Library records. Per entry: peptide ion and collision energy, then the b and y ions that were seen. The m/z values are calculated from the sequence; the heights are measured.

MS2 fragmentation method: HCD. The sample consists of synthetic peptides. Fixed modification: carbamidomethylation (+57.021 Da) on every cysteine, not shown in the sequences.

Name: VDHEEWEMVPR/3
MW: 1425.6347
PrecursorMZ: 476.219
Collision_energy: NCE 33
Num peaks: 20
136.589 2 y(2)(2+)
175.119 39 y(1)
186.124 2 y(3)(2+)
215.103 1 b(2)
251.644 2 y(4)(2+)
272.172 71 y(2)
352.162 13 b(3)
371.240 37 y(3)
398.667 5 b(6)(2+)
463.188 5 b(7)(2+)
481.204 16 b(4)
502.281 100 y(4)
538.247 1 y(8)(2+)
610.247 33 b(5)
631.323 28 y(5)
796.326 20 b(6)
817.403 2 y(6)
925.369 13 b(7)
946.445 4 y(7)
1056.409 2 b(8)

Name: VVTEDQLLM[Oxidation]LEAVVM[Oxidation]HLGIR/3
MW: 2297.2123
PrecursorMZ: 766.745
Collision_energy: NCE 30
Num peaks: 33
175.119 13 y(1)
199.144 94 b(2)
288.203 3 y(2)
300.192 17 b(3)
345.224 26 y(3)
421.239 7 y(7)(2+)
429.234 1 b(4)
458.309 15 y(4)
470.773 2 y(8)(2+)
506.292 5 y(9)(2+)
544.261 2 b(5)
570.813 9 y(10)(2+)
595.367 25 y(5)
627.355 13 y(11)(2+)
700.873 24 y(12)(2+)
742.403 28 y(6)
757.415 51 y(13)(2+)
785.404 3 b(7)
813.957 26 y(14)(2+)
841.471 36 y(7)
877.986 18 y(15)(2+)
898.488 2 b(8)
935.500 48 y(16)(2+)
940.540 24 y(8)
1000.021 25 y(17)(2+)
1011.577 34 y(9)
1045.523 3 b(9)
1050.545 100 y(18)(2+)
1100.079 6 y(19)(2+)
1140.619 30 y(10)
1253.703 18 y(11)
1400.739 11 y(12)
1513.823 6 y(13)

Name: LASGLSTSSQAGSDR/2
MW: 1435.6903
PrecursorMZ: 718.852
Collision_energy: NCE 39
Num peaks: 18
175.119 50 y(1)
185.128 31 b(2)
272.160 5 b(3)
290.146 5 y(2)
329.182 15 b(4)
377.178 5 y(3)
434.199 21 y(4)
442.266 2 b(5)
505.237 25 y(5)
633.295 12 y(6)
720.327 29 y(7)
807.359 47 y(8)
908.407 54 y(9)
995.439 100 y(10)
1108.523 14 y(11)
1165.544 16 y(12)
1252.576 22 y(13)
1323.614 5 y(14)

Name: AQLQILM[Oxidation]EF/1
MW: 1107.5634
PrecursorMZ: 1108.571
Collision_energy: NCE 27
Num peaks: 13
200.103 47 b(2)
295.129 2 y(2)
313.187 43 b(3)
441.246 79 b(4)
442.164 36 y(3)
554.330 100 b(5)
555.248 34 y(4)
667.414 48 b(6)
668.332 22 y(5)
796.391 14 y(6)
814.449 35 b(7)
909.475 12 y(7)
943.492 25 b(8)

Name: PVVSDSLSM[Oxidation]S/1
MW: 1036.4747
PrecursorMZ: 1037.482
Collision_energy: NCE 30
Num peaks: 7
197.128 100 b(2)
253.085 29 y(2)
296.197 68 b(3)
340.117 59 y(3)
498.256 63 b(5)
585.288 65 b(6)
785.404 30 b(8)